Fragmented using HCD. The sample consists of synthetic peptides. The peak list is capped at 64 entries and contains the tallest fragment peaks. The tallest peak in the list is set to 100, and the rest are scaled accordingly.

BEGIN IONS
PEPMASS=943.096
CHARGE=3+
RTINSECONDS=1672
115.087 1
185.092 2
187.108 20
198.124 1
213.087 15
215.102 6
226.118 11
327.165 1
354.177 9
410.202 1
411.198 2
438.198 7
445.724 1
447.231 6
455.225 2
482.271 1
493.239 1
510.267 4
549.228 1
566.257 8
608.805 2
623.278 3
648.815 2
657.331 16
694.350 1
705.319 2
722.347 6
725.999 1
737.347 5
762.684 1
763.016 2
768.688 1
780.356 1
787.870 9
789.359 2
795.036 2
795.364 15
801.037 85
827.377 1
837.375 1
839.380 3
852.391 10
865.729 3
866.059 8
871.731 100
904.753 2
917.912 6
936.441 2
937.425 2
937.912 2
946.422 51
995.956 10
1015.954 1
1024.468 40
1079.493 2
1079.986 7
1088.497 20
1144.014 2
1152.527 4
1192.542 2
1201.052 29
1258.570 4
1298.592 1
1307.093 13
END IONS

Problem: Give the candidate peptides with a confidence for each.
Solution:
#1 DVPDPQQGVGMETC[+57.0215]PPQTTARDSQGR - 99%

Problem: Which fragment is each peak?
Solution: 447.231 y4; 445.724 y8 2+; 608.805 y11 2+; 657.331 y12 2+; 737.347 y13 2+; 787.870 y14 2+; 852.391 y15 2+; 917.912 y16 2+; 946.422 y17 2+; 995.956 y18 2+; 1024.468 y19 2+; 1088.497 y20 2+; 1152.527 y21 2+; 1201.052 y22 2+; 1258.570 y23 2+; 839.380 y23 3+; 1307.093 y24 2+; 871.731 y24 3+; 904.753 y25 3+; 215.102 b2; 780.356 b7; 837.375 b8; 936.441 b9; 648.815 y12-NH3 2+; 937.912 y17-NH3 2+; 1015.954 y19-NH3 2+; 1079.493 y20-H2O 2+; 1079.986 y20-NH3 2+; 1144.014 y21-NH3 2+; 1192.542 y22-NH3 2+; 187.108 a2; 937.425 precursor-NH3 3+; 185.092 internal PD-CO; 198.124 internal PQ-CO; 213.087 internal PD; 226.118 internal PQ; 327.165 internal PQT; 354.177 internal PQQ; 411.198 internal PQQG; 438.198 internal PDPQ; 510.267 internal PQQGV; 566.257 internal PDPQQ; 623.278 internal PDPQQG